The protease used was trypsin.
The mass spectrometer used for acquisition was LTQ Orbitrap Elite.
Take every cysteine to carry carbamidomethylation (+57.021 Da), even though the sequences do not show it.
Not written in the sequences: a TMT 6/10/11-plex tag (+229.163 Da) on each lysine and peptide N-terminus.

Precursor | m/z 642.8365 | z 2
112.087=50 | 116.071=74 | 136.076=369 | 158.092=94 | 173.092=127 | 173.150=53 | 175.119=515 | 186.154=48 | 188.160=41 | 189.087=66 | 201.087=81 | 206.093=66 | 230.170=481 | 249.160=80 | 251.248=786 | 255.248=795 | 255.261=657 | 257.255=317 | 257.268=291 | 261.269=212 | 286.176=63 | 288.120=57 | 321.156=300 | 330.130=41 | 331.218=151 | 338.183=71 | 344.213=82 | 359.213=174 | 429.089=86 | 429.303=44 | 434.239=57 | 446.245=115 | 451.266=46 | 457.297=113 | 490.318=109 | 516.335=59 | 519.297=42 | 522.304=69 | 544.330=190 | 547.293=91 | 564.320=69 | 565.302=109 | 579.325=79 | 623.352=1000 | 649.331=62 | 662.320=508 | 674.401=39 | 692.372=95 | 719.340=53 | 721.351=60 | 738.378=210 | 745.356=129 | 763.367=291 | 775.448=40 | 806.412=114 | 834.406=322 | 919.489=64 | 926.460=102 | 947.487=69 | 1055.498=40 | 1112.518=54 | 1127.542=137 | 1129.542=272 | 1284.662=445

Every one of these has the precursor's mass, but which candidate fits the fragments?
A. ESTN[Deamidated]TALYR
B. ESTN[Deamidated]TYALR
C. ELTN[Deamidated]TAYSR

Option: A; peptide: ESTN[Deamidated]TALYR.

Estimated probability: 99%
Peak identities: 623.352 -> y5, 175.119 -> y1, 662.320 -> b4, 230.170 -> tag ion, 1284.662 -> prec, 136.076 -> imm. Y, 834.406 -> b6, 321.156 -> y2-NH3, 763.367 -> b5, 738.378 -> y6, 359.213 -> b1, 331.218 -> a1, 745.356 -> b5-H2O, 173.092 -> int. TA, 446.245 -> b2, 806.412 -> a6, 926.460 -> y8, 158.092 -> y1-NH3, 547.293 -> b3, 338.183 -> y2, 947.487 -> b7, 522.304 -> y4, 189.087 -> int. ST, 919.489 -> a7, 286.176 -> int. TAL, 721.351 -> y6-NH3, 434.239 -> y3-NH3, 288.120 -> int. N[Deamidated]TA, 112.087 -> imm. R-NH3, 451.266 -> y3, 519.297 -> a3